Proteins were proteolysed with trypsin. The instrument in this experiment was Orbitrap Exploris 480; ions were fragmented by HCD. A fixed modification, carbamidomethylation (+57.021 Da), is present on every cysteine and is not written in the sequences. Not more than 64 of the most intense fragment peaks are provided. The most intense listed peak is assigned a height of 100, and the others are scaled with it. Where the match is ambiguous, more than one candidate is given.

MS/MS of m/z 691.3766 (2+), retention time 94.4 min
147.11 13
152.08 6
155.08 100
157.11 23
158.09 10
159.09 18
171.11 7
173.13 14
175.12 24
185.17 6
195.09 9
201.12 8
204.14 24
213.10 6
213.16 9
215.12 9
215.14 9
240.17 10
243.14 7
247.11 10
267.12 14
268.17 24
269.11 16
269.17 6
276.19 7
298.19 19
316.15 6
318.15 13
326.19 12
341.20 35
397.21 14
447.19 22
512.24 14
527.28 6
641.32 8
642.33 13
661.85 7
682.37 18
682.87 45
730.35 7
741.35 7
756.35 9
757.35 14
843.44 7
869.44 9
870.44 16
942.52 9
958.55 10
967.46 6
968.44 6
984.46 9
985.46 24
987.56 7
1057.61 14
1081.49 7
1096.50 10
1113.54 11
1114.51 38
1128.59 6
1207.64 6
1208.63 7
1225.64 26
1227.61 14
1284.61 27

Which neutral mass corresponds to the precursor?
It is 1380.739 Da, since (m/z − 1.00728) × 2 gives that value.

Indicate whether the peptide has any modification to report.
No, none to report.

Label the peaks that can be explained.
175.12 = y1, 730.35 = y6, 843.44 = y7, 942.52 = y8, 1128.59 = y9, 1225.64 = y10, 987.56 = b8, 1207.64 = b10, 157.11 = y1-18, 158.09 = y1-17, 215.12 = y2-17, 1208.63 = y10-17, 682.37 = p-18^2, 682.87 = p-17^2, 159.09 = immonium W

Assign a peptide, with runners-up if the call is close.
{"RPWVLTFSYGR": "confident"}